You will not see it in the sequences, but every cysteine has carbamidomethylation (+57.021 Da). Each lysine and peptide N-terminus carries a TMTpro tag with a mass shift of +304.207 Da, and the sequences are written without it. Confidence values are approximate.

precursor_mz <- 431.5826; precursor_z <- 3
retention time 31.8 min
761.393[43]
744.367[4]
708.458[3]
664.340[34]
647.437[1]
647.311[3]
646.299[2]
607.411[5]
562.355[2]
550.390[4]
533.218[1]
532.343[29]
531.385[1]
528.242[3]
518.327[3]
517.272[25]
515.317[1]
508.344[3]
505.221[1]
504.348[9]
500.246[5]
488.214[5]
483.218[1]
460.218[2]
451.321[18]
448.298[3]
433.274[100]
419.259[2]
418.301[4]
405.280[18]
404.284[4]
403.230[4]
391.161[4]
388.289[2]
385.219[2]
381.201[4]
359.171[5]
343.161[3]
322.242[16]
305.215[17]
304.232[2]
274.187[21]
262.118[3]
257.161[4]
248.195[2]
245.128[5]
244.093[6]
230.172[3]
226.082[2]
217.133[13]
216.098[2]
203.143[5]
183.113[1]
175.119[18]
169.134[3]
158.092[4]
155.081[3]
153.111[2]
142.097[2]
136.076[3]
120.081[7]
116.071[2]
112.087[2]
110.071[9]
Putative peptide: QVPFNEVR, probability 99%
PTMs: only the fixed ones
Formula: C52[13C]7H94N14[15N]2O16
Precursor error: +3.9 ppm
Bonds covered: 7 of 7
Protein match: RNA-binding protein FXR1 (FXR1, P51114)
Position in protein: 41-48
Taxon: Homo sapiens
Order taken from the database: none
Matched peaks: y1 175.119 | y2 274.187 | y3 403.230 | y4 517.272 | y5 664.340 | y6 761.393 | y6++ 381.201 | b1 433.274 | b2 532.343 | y1-NH3 158.092 | y2-NH3 257.161 | y3-H2O 385.219 | y4-NH3 500.246 | y5-NH3 647.311 | y6-NH3 744.367 | b2-NH3 515.317 | a1 405.280 | a2 504.348 | int(NE-CO) 216.098 | int(PF-CO) 217.133 | int(NE-H2O) 226.082 | int(NE) 244.093 | int(PF) 245.128 | int(FN) 262.118 | int(NEV) 343.161 | int(PFN) 359.171 | int(FNE) 391.161 | int(PFNE) 488.214 | imm. R-NH3 112.087 | imm. F 120.081 | intact tag 305.215

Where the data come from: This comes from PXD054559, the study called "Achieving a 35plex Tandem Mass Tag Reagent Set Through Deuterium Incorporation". The specimen is from Homo sapiens. Digestion of the proteins employed trypsin. Tandem mass spectra were obtained by HCD.